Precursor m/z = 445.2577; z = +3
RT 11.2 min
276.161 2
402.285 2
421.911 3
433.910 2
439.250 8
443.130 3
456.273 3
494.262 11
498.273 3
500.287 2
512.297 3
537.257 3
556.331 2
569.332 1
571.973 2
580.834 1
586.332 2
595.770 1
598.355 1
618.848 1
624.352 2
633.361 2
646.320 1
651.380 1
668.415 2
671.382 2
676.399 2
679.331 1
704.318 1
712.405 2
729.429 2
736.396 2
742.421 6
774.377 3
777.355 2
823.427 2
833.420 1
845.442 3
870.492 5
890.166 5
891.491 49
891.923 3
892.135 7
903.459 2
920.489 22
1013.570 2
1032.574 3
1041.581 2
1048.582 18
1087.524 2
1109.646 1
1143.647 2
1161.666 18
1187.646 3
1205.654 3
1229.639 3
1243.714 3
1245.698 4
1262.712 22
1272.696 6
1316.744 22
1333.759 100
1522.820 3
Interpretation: ATLKPSNKAFEK
Assignment confidence: 99%
Close rivals: n/a
Mods: none
Precursor error: +8.3 ppm
Cleavages seen: 11 of 11
From protein: DNA-directed RNA polymerase II subunit RPB1 (POLR2A, P24928)
Location: 907-918
Measured neutral mass: 1332.751 Da
Residues the ladder does not order: none
Peak identities: [(276.161, "y2"), (494.262, "y4"), (736.396, "y6"), (823.427, "y7"), (920.489, "y8"), (1048.582, "y9"), (1161.666, "y10"), (1262.712, "y11"), (598.355, "b6"), (712.405, "b7"), (456.273, "b9++"), (1187.646, "b11"), (903.459, "y8-NH3"), (1143.647, "y10-H2O"), (1245.698, "y11-NH3"), (1041.581, "b10-NH3"), (439.250, "precursor-H2O+++"), (1333.759, "precursor"), (498.273, "internal-PSNKA")]

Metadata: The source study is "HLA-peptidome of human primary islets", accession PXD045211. Biological source: Homo sapiens. Recorded for this sample: material: pancreatic islets; clinical group: non-diabetic donor; treatment: none (untreated); extract: HLA class I-bound peptides (W6/32 immunoprecipitation). Keep in mind that nobody digested this sample with a protease before measuring it. The peptides were measured on timsTOF SCP.